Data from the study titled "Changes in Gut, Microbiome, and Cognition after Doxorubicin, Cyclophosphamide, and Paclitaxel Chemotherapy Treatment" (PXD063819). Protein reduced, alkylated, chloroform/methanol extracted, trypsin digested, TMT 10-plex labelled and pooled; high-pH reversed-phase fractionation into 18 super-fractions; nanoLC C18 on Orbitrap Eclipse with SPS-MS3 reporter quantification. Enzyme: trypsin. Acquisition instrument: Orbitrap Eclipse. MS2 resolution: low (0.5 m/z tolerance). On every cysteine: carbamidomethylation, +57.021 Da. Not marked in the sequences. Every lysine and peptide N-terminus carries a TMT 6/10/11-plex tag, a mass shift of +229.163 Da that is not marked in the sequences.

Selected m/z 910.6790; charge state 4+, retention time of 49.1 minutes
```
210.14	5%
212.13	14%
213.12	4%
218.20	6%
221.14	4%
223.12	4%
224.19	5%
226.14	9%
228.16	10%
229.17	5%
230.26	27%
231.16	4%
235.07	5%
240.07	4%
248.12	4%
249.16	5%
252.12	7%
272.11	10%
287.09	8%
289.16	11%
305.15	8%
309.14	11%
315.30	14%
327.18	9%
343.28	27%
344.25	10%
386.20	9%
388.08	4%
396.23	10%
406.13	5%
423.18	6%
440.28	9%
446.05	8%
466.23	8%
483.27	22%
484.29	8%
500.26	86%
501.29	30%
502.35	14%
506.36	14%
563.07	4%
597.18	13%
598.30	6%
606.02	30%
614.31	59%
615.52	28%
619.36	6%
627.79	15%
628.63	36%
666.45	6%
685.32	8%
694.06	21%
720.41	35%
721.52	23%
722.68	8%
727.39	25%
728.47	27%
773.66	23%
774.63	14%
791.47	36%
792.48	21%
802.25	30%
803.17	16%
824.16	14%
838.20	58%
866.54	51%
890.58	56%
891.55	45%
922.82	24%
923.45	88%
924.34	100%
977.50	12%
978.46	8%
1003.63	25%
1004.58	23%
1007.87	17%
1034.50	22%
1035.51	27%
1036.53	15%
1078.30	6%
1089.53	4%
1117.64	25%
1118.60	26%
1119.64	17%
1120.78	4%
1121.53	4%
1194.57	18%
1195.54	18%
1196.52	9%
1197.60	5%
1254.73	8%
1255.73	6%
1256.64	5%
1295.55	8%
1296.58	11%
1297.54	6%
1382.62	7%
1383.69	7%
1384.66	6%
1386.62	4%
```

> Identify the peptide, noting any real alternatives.
IYVDAVINHMCGAGNPAGTSSTCGSYLNPNNR
Chance of being right: 98%

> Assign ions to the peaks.
| m/z | ion |
|---|---|
| 272.11 | y2-NH3 |
| 289.16 | y2 |
| 315.30 | a1 |
| 343.28 | b1 |
| 386.20 | y3-NH3 |
| 483.27 | y4-NH3 |
| 484.29 | y4-NH3+i |
| 500.26 | y4 |
| 501.29 | y4+i |
| 506.36 | b2 |
| 614.31 | y5 |
| 627.79 | b9^2 |
| 720.41 | b4 |
| 727.39 | y6 |
| 773.66 | b11^2 |
| 791.47 | b5 |
| 792.48 | b5+i |
| 802.25 | b12^2 |
| 890.58 | b6 |
| 977.50 | y8 |
| 978.46 | y8+i |
| 1003.63 | b7 |
| 1034.50 | y9 |
| 1035.51 | b18^2 |
| 1117.64 | b8 |
| 1194.57 | y10 |
| 1254.73 | b9 |
| 1255.73 | b9+i |
| 1295.55 | y11 |
| 1382.62 | y12 |
| 1383.69 | y12+i |

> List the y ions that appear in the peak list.
y2, y4, y5, y6, y8, y9, y10, y11 and y12.